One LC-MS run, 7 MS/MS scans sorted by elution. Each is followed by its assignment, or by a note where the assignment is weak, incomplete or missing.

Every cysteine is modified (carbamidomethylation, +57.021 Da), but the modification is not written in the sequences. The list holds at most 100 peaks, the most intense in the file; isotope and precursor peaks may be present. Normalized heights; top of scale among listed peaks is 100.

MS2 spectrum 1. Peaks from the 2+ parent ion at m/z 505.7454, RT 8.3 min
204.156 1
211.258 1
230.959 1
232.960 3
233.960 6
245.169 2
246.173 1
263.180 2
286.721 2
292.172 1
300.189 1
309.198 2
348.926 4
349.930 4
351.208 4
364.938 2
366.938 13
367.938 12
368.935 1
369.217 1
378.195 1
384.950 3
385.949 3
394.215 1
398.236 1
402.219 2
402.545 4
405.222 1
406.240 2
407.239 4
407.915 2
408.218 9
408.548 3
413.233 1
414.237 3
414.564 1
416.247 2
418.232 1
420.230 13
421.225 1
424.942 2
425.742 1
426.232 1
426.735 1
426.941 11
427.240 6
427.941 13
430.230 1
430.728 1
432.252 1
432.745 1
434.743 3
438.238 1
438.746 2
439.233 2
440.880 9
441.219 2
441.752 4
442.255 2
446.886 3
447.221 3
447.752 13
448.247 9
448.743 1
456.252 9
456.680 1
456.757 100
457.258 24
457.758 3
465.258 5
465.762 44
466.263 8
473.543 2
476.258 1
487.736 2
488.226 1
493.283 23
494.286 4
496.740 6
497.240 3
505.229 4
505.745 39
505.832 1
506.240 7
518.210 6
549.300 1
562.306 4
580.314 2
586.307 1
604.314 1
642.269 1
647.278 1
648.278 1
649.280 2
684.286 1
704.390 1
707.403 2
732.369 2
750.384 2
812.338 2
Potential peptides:
  STR(+6.02)S(+79.97)PSQR(+6.02) (0.98)
Molecular formula: C23[13C]12H64N15O17P
Protein match: G patch domain-containing protein 8 (GPATCH8, Q9UKJ3)
Protein positions: 995-1002
Ion assignments: y2-NH3 (292.172), y2 (309.198), b3 (351.208), y7-H3PO4 2+ (413.233), b4-H3PO4 (420.230), p-H3PO4 2+ (456.757), p-H3PO4 2+ iso1 (457.258), p-H3PO4 2+ iso2 (457.758), y4-NH3 (476.258), y4 (493.283), y4 iso1 (494.286), p-H2O 2+ (496.740), p-H2O 2+ iso1 (497.240), p 2+ (505.745), b4 (518.210), y5-H3PO4 (562.306), b6-H3PO4 (604.314), y5-H2O (642.269), b6-H2O (684.286), b7-H3PO4 (732.369), b7-H2O (812.338)

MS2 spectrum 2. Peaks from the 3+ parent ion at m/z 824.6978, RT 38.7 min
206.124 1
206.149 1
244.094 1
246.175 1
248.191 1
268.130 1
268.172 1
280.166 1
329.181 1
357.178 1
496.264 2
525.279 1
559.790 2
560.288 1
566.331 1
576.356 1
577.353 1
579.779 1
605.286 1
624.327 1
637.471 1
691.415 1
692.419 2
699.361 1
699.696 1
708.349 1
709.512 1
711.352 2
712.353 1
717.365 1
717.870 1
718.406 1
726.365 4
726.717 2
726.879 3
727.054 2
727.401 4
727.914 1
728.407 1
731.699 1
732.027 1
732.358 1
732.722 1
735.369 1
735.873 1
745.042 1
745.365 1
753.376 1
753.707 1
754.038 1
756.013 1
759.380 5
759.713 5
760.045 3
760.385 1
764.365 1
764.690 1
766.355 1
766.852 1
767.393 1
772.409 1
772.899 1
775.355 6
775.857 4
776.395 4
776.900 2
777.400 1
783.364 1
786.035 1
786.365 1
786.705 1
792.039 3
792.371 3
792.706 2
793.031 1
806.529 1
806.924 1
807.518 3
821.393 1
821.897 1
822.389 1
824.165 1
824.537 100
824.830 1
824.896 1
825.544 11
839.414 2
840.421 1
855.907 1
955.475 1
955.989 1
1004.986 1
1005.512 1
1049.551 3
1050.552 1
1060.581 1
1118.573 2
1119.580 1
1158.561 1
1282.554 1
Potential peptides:
  T(+79.97)PSVAKS(+79.97)PEAKS(+79.97)PLQSQPHSR (0.90)
  TPS(+79.97)VAKS(+79.97)PEAKS(+79.97)PLQSQPHSR (0.05)
Same sequence; the site is what is uncertain.
Molecular formula: C95H161N30O41P3
Protein match: Ena/VASP-like protein (EVL, Q9UI08)
Protein positions: 343-363
Ion assignments under the best match: b3-H3PO4 (268.130), internal EAK (329.181), y4 (496.264), y9 2+ (525.279), y10-H3PO4 2+ (559.790), y10-H3PO4 2+ iso1 (560.288), b6-H3PO4 (566.331), b11-H3PO4 2+ (579.779), y5 (624.327), y12 2+ (708.349), y6 (711.352), y6 iso1 (712.353), y13-NH3 2+ (764.365), y14-H3PO4 2+ (772.409), p-H3PO4 3+ (792.039), p-H3PO4 3+ iso1 (792.371), p-H3PO4 3+ iso2 (792.706), y14 2+ (821.393), y14 2+ iso1 (821.897), y7 (839.414), y7 iso1 (840.421), y15-H3PO4 2+ (855.907), y17-H3PO4 2+ (955.475), y9 (1049.551), y9 iso1 (1050.552), y10-H3PO4 (1118.573), y10-H3PO4 iso1 (1119.580), b11-H3PO4 (1158.561)

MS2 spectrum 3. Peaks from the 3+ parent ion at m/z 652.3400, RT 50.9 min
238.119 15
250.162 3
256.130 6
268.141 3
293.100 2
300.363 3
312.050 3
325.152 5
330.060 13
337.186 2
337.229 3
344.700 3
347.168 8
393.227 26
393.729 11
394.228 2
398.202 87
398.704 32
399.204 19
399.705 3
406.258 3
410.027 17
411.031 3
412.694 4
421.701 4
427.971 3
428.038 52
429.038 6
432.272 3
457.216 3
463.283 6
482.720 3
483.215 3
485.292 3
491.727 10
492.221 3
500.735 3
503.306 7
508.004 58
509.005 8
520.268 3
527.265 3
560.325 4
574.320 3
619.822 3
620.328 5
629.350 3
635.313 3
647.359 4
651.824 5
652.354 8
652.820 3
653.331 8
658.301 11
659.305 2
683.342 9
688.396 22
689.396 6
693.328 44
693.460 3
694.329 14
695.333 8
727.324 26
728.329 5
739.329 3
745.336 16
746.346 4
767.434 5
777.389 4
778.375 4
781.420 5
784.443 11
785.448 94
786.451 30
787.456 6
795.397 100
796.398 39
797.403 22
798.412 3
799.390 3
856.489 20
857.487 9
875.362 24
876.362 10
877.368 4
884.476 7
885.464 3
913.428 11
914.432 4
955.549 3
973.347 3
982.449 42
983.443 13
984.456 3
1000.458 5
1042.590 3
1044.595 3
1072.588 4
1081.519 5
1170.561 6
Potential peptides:
  R(+6.02)SS(+79.97)LQSPASVAPPQGPGTK(+4.03) (0.85)
  R(+6.02)S(+79.97)SLQSPASVAPPQGPGTK(+4.03) (0.10)
Same sequence; the site is what is uncertain.
Molecular formula: C73[13C]6H130[2H]4N25O30P
Protein match: Coiled-coil domain-containing protein 88B (CCDC88B, A6NC98)
Protein positions: 595-613
Ion assignments under the best match: internal SPA-H2O (238.119), b2 (250.162), internal SPA (256.130), y7 2+ (344.700), y8 2+ (393.227), y8 2+ iso1 (393.729), y8 2+ iso2 (394.228), y4 (406.258), b7-H2O 2+ (412.694), b7 2+ (421.701), b4-H3PO4 (432.272), b8 2+ (457.216), y5 (463.283), b9-H2O 2+ (491.727), b9-NH3 2+ (492.221), b9 2+ (500.735), b5-H3PO4 (560.325), y6-NH3 (574.320), b6-H3PO4 (647.359), b5 (658.301), b5 iso1 (659.305), y7 (688.396), y7 iso1 (689.396), b6-H2O (727.324), b6-H2O iso1 (728.329), b6 (745.336), b6 iso1 (746.346), y8-H2O (767.434), y8 (785.448), y8 iso1 (786.451), y8 iso2 (787.456), y9 (856.489), y9 iso1 (857.487), b8 (913.428), b8 iso1 (914.432), y10 (955.549), b9-H2O (982.449), b9 (1000.458), y11 (1042.590), b11-H3PO4 (1072.588), b10-H2O (1081.519), b11 (1170.561)

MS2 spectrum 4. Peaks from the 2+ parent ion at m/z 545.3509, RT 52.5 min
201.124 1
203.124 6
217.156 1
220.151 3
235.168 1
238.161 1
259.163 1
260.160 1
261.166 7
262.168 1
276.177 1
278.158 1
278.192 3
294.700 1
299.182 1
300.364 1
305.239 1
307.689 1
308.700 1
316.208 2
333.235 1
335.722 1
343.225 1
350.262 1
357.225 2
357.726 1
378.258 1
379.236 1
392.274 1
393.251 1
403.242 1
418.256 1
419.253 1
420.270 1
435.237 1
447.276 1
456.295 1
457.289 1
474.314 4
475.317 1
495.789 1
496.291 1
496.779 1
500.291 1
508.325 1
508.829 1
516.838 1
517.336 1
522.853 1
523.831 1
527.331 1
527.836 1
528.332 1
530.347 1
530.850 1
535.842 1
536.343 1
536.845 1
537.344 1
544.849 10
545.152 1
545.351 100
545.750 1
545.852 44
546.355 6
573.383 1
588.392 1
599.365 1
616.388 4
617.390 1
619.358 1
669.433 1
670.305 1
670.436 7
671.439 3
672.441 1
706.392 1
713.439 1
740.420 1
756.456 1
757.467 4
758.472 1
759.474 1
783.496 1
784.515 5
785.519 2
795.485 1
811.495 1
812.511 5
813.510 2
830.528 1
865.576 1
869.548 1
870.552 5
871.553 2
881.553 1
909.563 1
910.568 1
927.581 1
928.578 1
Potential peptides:
  GR(+6.02)LSPVPVPR(+6.02) (0.99)
Molecular formula: C36[13C]12H84N16O12
Protein match: RNA-binding protein Raly (RALY, Q9UKM9)
Protein positions: 132-141
Ion assignments: internal LS (201.124), b2-NH3 (203.124), b2 (220.151), b5 2+ (259.163), y2-NH3 (261.166), y2-NH3 iso1 (262.168), y2 (278.192), a3 (305.239), b6 2+ (308.700), b3-NH3 (316.208), b3 (333.235), y6 2+ (335.722), b7 2+ (357.225), b7 2+ iso1 (357.726), y7 2+ (379.236), a4 (392.274), internal PVPV (393.251), b4-NH3 (403.242), b4 (420.270), y4-NH3 (457.289), y4 (474.314), y4 iso1 (475.317), b5-NH3 (500.291), y9-NH3 2+ (508.325), y9-NH3 2+ iso1 (508.829), y9 2+ (516.838), y9 2+ iso1 (517.336), p-H2O 2+ (536.343), p-H2O 2+ iso1 (536.845), p-H2O 2+ iso2 (537.344), p 2+ (545.351), p 2+ iso1 (545.852), p 2+ iso2 (546.355), y5 (573.383), a6 (588.392), b6-NH3 (599.365), b6 (616.388), b6 iso1 (617.390), y6 (670.436), y6 iso1 (671.439), y6 iso2 (672.441), b7 (713.439), y7 (757.467), y7 iso1 (758.472), y7 iso2 (759.474), a8 (784.515), a8 iso1 (785.519), b8-NH3 (795.485), b8 (812.511), b8 iso1 (813.510), y8 (870.552), y8 iso1 (871.553), b9 (909.563), b9 iso1 (910.568)

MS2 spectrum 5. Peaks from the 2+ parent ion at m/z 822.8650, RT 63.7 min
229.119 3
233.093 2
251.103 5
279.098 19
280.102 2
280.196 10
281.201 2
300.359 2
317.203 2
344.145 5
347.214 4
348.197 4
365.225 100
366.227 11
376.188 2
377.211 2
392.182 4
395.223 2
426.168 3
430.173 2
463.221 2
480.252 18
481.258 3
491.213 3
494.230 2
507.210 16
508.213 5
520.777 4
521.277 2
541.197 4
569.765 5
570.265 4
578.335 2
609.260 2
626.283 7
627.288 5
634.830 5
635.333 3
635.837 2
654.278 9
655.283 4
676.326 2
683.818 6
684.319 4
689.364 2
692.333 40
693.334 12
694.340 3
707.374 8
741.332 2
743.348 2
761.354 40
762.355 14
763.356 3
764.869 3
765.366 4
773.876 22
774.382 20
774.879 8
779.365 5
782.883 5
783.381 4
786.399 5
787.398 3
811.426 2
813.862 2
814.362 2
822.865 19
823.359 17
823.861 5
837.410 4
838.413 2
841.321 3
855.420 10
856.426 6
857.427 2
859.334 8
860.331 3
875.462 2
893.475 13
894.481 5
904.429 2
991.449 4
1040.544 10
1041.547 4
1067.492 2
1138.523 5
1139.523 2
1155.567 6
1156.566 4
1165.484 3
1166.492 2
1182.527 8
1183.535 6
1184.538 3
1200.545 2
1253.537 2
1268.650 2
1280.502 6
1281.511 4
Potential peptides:
  YDLDFK(+4.03)S(+79.97)PDDPSR(+6.02) (0.99)
Molecular formula: C62[13C]6H96[2H]4N17O28P
Protein match: Alpha-enolase (ENO1, P06733)
Protein positions: 257-269
Ion assignments: internal DL (229.119), a2 (251.103), b2 (279.098), b2 iso1 (280.102), internal FK(+4.03) (280.196), internal FK(+4.03) iso1 (281.201), internal DLD (344.145), y3-H2O (347.214), y3-NH3 (348.197), y3 (365.225), y3 iso1 (366.227), internal LDF (376.188), b3 (392.182), internal DFK(+4.03) (395.223), y7 2+ (430.173), y4-NH3 (463.221), y4 (480.252), y4 iso1 (481.258), internal DLDF (491.213), b4 (507.210), b4 iso1 (508.213), y9-H3PO4 2+ (520.777), y9-H3PO4 2+ iso1 (521.277), y9 2+ (569.765), y9 2+ iso1 (570.265), a5 (626.283), a5 iso1 (627.288), y11-H3PO4 2+ (634.830), y11-H3PO4 2+ iso1 (635.333), y11-H3PO4 2+ iso2 (635.837), b5 (654.278), b5 iso1 (655.283), y11 2+ (683.818), y11 2+ iso1 (684.319), y6 (692.333), y6 iso1 (693.334), y6 iso2 (694.340), y12 2+ (741.332), y7-H3PO4 (761.354), y7-H3PO4 iso1 (762.355), y7-H3PO4 iso2 (763.356), p-H3PO4 2+ (773.876), p-H3PO4 2+ iso1 (774.382), p-H3PO4 2+ iso2 (774.879), b6 (786.399), b6 iso1 (787.398), p-H2O 2+ (813.862), p-H2O 2+ iso1 (814.362), p 2+ (822.865), y7-H2O (841.321), b7-H3PO4 (855.420), b7-H3PO4 iso1 (856.426), b7-H3PO4 iso2 (857.427), y7 (859.334), y7 iso1 (860.331), y8-H3PO4 (893.475), y8-H3PO4 iso1 (894.481), y8 (991.449), y9-H3PO4 (1040.544), y9-H3PO4 iso1 (1041.547), b9-H3PO4 (1067.492), y9 (1138.523), y9 iso1 (1139.523), y10-H3PO4 (1155.567), y10-H3PO4 iso1 (1156.566), b9 (1165.484), b9 iso1 (1166.492), b10-H3PO4 (1182.527), b10-H3PO4 iso1 (1183.535), b10-H3PO4 iso2 (1184.538), y10 (1253.537), y11-H3PO4 (1268.650), b10 (1280.502), b10 iso1 (1281.511)

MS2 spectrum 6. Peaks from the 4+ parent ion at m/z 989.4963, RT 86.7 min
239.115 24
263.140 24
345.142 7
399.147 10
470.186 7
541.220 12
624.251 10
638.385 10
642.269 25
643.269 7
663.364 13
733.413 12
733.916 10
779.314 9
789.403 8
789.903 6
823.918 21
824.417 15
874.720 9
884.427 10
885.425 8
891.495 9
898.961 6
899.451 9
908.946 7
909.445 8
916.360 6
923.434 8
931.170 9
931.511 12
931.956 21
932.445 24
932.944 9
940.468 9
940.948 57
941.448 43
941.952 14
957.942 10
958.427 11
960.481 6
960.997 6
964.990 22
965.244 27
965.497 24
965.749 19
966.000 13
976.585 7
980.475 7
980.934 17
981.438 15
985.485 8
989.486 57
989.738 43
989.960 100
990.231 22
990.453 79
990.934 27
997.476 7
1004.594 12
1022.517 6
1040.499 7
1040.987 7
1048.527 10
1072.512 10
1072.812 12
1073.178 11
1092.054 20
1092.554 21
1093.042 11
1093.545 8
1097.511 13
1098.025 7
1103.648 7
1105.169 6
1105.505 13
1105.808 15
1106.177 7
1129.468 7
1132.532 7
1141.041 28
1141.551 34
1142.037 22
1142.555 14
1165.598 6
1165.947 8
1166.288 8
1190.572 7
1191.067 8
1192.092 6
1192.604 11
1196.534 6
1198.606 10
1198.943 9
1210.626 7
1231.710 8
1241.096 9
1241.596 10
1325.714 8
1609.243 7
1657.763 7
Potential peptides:
  S(+79.97)STSPCGTSK(+4.03)SPNR(+6.02)EWEVLQPAPHQVITNLPEGVR(+6.02) (0.40)
  SSTS(+79.97)PCGTSK(+4.03)SPNR(+6.02)EWEVLQPAPHQVITNLPEGVR(+6.02) (0.30)
  SSTSPCGTSK(+4.03)S(+79.97)PNR(+6.02)EWEVLQPAPHQVITNLPEGVR(+6.02) (0.10)
  SS(+79.97)TSPCGTSK(+4.03)SPNR(+6.02)EWEVLQPAPHQVITNLPEGVR(+6.02) (0.05)
Same sequence; the site is what is uncertain.
Protein match: Nuclear receptor corepressor 1 (NCOR1, O75376)
Protein positions: 989-1023
Ion assignments under the best match: b4-H3PO4 (345.142), y13 2+ (733.413), y13 2+ iso1 (733.916), y8 (891.495), y24 3+ (931.170), y24 3+ iso1 (931.511), p-H3PO4 4+ (964.990), p-H3PO4 4+ iso1 (965.244), p-H3PO4 4+ iso2 (965.497), p-H3PO4 4+ iso3 (965.749), p 4+ (989.486), p 4+ iso1 (989.738), y9 (1004.594), b19 2+ (1097.511), y10 (1103.648), y11 (1231.710)

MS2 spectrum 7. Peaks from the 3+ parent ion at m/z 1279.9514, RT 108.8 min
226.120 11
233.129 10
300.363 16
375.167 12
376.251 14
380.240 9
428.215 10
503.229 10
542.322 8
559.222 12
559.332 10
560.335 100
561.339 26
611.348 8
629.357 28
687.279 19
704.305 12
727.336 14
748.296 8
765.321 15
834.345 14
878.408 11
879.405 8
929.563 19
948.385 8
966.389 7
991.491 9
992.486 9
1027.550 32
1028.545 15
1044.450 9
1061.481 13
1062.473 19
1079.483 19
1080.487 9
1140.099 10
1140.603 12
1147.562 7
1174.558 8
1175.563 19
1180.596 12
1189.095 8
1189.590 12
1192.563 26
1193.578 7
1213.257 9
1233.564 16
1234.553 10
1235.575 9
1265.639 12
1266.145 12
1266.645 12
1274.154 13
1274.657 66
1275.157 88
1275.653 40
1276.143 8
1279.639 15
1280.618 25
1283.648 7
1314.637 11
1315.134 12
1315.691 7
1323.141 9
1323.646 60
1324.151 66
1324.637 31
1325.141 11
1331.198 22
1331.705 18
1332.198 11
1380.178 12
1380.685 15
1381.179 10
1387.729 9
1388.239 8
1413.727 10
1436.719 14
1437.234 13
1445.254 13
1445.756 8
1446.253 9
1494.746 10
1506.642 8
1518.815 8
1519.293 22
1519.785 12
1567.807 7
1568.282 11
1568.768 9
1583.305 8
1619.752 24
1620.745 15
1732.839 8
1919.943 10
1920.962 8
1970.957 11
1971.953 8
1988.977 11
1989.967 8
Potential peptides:
  GGSPYNQFDIIPGDTLGGHTGPAGDSWLPAK(+4.03)S(+79.97)PPTNK(+4.03) (0.90)
Molecular formula: C167H242[2H]8N45O57P
Protein match: Trinucleotide repeat-containing gene 6B protein (TNRC6B, Q9UPQ9)
Protein positions: 1430-1466
Ion assignments: internal GPA (226.120), internal PYN (375.167), internal PYNQ (503.229), y5-H2O (542.322), b6-NH3 (559.222), y5 (560.335), y5 iso1 (561.339), y6-H3PO4 (629.357), b7-NH3 (687.279), b7 (704.305), y6 (727.336), internal PYNQFD (765.321), b8-NH3 (834.345), y9-H3PO4 (929.563), b9-H2O (948.385), b9 (966.389), y9 (1027.550), y9 iso1 (1028.545), b10-H2O (1061.481), b10-NH3 (1062.473), b10 (1079.483), b10 iso1 (1080.487), y23-H3PO4 2+ (1140.099), y23-H3PO4 2+ iso1 (1140.603), b11-H2O (1174.558), y23-NH3 2+ (1180.596), y23 2+ (1189.095), y23 2+ iso1 (1189.590), b11 (1192.563), y26-H3PO4 2+ (1274.657), y26-H3PO4 2+ iso1 (1275.157), y26-H3PO4 2+ iso2 (1275.653), y26-H3PO4 2+ iso3 (1276.143), y26-H2O 2+ (1314.637), y26-H2O 2+ iso1 (1315.134), y26 2+ (1323.646), y26 2+ iso1 (1324.151), y27-H3PO4 2+ (1331.198), y27-H3PO4 2+ iso1 (1331.705), y27-H3PO4 2+ iso2 (1332.198), y27 2+ (1380.178), y27 2+ iso1 (1380.685), y27 2+ iso2 (1381.179), y28-H3PO4 2+ (1387.729), y28-H3PO4 2+ iso1 (1388.239), y12 (1413.727), y28 2+ (1436.719), y29-H3PO4 2+ (1445.254), y29-H3PO4 2+ iso1 (1445.756), y29-H3PO4 2+ iso2 (1446.253), y30-H3PO4 2+ (1518.815), y14-H2O (1567.807), b17 (1732.839)

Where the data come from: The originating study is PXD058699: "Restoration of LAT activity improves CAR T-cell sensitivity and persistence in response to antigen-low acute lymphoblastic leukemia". Source organism: Homo sapiens. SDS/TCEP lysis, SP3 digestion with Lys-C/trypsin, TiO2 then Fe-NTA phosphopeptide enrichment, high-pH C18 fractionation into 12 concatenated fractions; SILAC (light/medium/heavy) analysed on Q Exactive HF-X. The proteins were cleaved with trypsin. These are HCD spectra acquired on Q Exactive HF-X.